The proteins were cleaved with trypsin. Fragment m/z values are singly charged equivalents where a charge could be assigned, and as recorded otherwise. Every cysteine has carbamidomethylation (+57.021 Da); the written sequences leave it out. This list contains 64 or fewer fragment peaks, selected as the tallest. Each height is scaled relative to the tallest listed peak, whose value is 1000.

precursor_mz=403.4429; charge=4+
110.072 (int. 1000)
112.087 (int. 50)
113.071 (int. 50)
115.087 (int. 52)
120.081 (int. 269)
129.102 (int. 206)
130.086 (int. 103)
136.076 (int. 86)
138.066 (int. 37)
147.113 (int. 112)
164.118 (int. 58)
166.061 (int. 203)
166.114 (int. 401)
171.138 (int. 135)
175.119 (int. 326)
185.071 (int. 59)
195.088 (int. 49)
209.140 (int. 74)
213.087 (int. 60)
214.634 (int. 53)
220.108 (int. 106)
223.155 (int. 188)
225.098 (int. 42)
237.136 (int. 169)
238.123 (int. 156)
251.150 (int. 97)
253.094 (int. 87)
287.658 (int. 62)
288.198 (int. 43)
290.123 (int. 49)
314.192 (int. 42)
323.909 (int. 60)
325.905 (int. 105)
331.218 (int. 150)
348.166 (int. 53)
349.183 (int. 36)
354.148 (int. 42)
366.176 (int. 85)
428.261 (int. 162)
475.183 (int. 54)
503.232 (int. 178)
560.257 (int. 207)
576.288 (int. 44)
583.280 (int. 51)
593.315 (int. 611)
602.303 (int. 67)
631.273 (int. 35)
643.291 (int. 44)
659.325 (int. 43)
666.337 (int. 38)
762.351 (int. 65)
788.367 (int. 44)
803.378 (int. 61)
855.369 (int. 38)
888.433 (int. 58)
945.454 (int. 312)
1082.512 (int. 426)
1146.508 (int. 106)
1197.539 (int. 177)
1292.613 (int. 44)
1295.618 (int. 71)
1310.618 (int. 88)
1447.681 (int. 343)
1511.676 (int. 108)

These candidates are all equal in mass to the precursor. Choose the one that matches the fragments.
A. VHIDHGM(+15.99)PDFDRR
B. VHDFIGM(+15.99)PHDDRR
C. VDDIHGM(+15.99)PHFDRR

A: VHIDHGM(+15.99)PDFDRR. For the b and y ions, the match counts are 10 for A, 5 for B and 5 for C.

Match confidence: almost certain, 99%
Ion assignments: 110.072 (imm(H)); 112.087 (imm(R-17)); 120.081 (imm(F)); 166.114 (y2^2); 175.119 (y1); 195.088 (internal-HG); 209.140 (a2); 213.087 (internal-PD); 223.155 (internal-HI-28); 225.098 (internal-DH-28); 237.136 (b2); 251.150 (internal-HI); 253.094 (internal-DH); 314.192 (y2-17); 331.218 (y2); 366.176 (internal-HID); 475.183 (internal-PDFD); 503.232 (internal-HIDH); 576.288 (y4-17); 593.315 (y4); 602.303 (b5); 631.273 (y10^2); 659.325 (b6); 788.367 (y6-17); 888.433 (y7-64); 945.454 (y8-64); 1082.512 (y9-64); 1146.508 (y9); 1197.539 (y10-64); 1310.618 (y11-64); 1447.681 (y12-64); 1511.676 (y12)